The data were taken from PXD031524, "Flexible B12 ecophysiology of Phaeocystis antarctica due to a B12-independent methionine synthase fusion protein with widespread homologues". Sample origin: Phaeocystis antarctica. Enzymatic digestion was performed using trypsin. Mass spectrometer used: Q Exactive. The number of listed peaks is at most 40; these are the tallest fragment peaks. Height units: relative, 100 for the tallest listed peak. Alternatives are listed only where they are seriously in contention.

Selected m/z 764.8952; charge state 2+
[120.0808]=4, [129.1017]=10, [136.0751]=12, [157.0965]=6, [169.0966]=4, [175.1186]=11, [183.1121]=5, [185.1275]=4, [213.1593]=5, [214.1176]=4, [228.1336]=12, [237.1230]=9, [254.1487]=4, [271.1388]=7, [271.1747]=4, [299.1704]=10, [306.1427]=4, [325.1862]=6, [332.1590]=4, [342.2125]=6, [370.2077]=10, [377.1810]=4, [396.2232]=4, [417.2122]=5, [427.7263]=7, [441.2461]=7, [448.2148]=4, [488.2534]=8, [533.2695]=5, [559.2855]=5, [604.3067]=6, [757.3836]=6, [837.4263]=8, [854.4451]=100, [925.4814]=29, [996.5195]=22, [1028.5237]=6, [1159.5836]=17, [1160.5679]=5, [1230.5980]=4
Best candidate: GVAAAYAAPPGSAAGAAR
Posterior probability: 0.99
Mods: none; Elemental formula: C66H105N21O21; Monoisotopic mass: 1527.7794 Da; Mass error: -2.3 ppm; Explained intensity: 76%; Cleavages seen: 8 of 17; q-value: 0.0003; From protein: Beta-ketoacyl synthase C-terminal domain-containing protein (PANT1444_LOCUS3992, A0A7S0E8P5); Taxon: Phaeocystis antarctica; Observed mass: 1527.776 Da
Explained peaks: a2 = 129.1017, immonium Y = 136.0751, b2 = 157.0965, int(AP) = 169.0966, y1 = 175.1186, int(AAA) = 214.1176, b3 = 228.1336, int(AAGA) = 271.1388, a4 = 271.1747, b4 = 299.1704, int(AAY) = 306.1427, a5 = 342.2125, b5 = 370.2077, int(AAAY) = 377.1810, y10++ = 427.7263, b6 = 533.2695, b7 = 604.3067, y10-NH3 = 837.4263, y10 = 854.4451, y11 = 925.4814, y12 = 996.5195, y13 = 1159.5836